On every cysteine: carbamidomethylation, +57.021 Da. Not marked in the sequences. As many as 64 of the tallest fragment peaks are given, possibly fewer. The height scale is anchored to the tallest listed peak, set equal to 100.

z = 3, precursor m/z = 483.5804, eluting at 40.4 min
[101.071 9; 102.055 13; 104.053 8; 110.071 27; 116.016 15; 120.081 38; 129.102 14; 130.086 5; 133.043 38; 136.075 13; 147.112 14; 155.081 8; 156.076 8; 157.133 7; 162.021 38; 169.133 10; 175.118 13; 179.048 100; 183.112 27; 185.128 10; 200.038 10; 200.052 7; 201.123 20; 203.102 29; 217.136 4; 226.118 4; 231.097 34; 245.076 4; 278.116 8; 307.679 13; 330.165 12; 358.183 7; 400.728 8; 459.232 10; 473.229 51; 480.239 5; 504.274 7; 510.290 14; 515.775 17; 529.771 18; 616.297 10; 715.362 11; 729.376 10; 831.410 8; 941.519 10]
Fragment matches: 179.048 is y1 +C | 278.116 is y2 +V | 231.097 is b2 +TE | 330.165 is b3 +V | 831.410 is b7 | 473.229 is b8^2 +N | 529.771 is b9^2 +L | 203.102 is a2 | 102.055 is immonium E | 110.071 is immonium H | 133.043 is immonium C(cam)
Peptide: TEVLNHHNLLVC
Chance of being right: 0.99
Mods: only the fixed ones
Formula: C62H101N19O19S
Mass error: -3.3 ppm
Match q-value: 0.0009
Protein: MHC class II (BoLA-DQB, Q30266)
Species: Bos taurus
Specificity: one end was not made by the enzyme

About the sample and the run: The sample comes from Bos taurus. Cells incubated 12 h in RPMI with 20% EV-depleted FCS; EV isolated from supernatant by ultracentrifugation, trypsin-digested; nanoLC-MS/MS on Q Exactive HF with Ultimate 3000; label-free quantification in Progenesis QI, Mascot search. Sample details: strain: TBL20 (BL20 infected with Theileria annulata Hissar); material: extracellular vesicles from culture supernatant; treatment: Theileria annulata infection; time: 12 hours conditioning; medium: RPMI with 20% EV-depleted fetal calf serum; extract: ultracentrifugation EV pellet, tryptic digest. Cleavage enzyme: trypsin.